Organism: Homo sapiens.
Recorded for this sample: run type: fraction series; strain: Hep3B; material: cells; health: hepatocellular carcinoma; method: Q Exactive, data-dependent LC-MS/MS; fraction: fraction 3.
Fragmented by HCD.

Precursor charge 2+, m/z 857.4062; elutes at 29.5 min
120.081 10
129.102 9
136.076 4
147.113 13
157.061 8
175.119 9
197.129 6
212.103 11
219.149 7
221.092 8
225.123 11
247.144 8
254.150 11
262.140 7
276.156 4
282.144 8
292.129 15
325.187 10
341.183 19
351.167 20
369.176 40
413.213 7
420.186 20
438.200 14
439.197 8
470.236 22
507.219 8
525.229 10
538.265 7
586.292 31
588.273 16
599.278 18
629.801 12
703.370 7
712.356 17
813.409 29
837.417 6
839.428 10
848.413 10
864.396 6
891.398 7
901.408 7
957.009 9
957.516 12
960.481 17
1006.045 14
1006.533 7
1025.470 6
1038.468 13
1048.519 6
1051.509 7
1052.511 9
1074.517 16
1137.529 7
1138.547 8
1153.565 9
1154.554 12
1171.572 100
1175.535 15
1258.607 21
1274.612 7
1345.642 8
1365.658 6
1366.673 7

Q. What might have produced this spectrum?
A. [-17.0265]-QLGSSSPNFTLEGHEK [very high]

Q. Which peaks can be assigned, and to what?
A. Imm-F (120.081) | y1-H2O (129.102) | y1 (147.113) | a2 (197.129) | internal PN (212.103) | b2 (225.123) | a3 (254.150) | y2 (276.156) | b3 (282.144) | a4 (341.183) | b4-H2O (351.167) | b4 (369.176) | y3 (413.213) | b5-H2O (438.200) | y4 (470.236) | b6-H2O (525.229) | y10 2+ (586.292) | y5 (599.278) | y11 2+ (629.801) | y6 (712.356) | y7 (813.409) | precursor-H2O 2+ (848.413) | b9 (901.408) | y8 (960.481) | y9 (1074.517) | y10-H2O (1153.565) | y10-NH3 (1154.554) | y10 (1171.572) | y11 (1258.607) | y12 (1345.642)

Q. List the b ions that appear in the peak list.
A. b2, b3, b4 and b9.

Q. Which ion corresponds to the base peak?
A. m/z 1171.572, ion y10, the last 10 residues (PNFTLEGHEK), charge 1+.